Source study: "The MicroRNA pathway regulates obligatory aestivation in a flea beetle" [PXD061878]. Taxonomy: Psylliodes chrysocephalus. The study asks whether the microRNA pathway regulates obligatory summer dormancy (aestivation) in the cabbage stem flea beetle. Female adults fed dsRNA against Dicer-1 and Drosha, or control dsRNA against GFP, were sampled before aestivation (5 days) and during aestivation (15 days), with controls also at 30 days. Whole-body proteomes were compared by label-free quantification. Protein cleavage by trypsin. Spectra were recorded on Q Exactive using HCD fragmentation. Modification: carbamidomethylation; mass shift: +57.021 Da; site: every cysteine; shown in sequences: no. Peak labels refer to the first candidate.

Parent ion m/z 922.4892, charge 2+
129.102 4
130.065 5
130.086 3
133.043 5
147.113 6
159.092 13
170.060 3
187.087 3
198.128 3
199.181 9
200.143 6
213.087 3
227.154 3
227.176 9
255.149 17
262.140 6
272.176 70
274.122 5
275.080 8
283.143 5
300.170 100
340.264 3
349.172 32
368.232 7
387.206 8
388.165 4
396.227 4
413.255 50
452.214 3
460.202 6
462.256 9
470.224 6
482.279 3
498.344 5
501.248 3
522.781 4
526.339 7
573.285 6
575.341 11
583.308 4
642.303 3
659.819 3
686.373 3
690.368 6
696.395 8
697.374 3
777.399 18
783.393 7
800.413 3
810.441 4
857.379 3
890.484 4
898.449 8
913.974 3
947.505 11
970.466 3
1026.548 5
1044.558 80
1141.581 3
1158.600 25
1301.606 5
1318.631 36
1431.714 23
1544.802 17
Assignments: 147.113: y1 +K | 262.140: y2 +D | 349.172: y3 +S | 462.256: y4 +I | 575.341: y5 +L | 690.368: y6 +D | 777.399: y7 +S | 890.484: y8 +L | 947.505: y9 +G | 1044.558: y10 +P | 522.781: y10^2+ | 1158.600: y11 +N | 1318.631: y12 +C | 659.819: y12^2+ | 1431.714: y13 +L | 1544.802: y14 +L | 300.170: b2 +WL | 413.255: b3 +L | 526.339: b4 +L | 686.373: b5 +C | 800.413: b6 +N | 129.102: y1-H2O | 130.086: y1-NH3 | 1026.548: y10-H2O | 1141.581: y11-NH3 | 1301.606: y12-NH3 | 783.393: b6-NH3 | 272.176: a2 | 498.344: a4 | 913.974: parent-NH3^2+ | 199.181: int. LL-CO | 227.176: int. LL | 274.122: int. LC | 275.080: int. CN | 387.206: int. LLC | 388.165: int. LCN | 470.224: int. PGLSD | 501.248: int. LLCN | 583.308: int. PGLSDL | 133.043: imm. C(cam) | 159.092: imm. W
Rank 1: WLLLCNPGLSDLISDK
How sure: 99%
Next best: none in contention
PTMs: only the fixed ones | Calculated monoisotopic mass: 1842.9550 Da | Error: +4.8 ppm | Explained intensity: 85% | Backbone bonds with an ion: 14 of 15 | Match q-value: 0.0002 | From protein: Alpha-1,4 glucan phosphorylase (PSYICH_LOCUS817, A0A9P0CIF6) | Protein positions: 492-507 | Species: Psylliodes chrysocephalus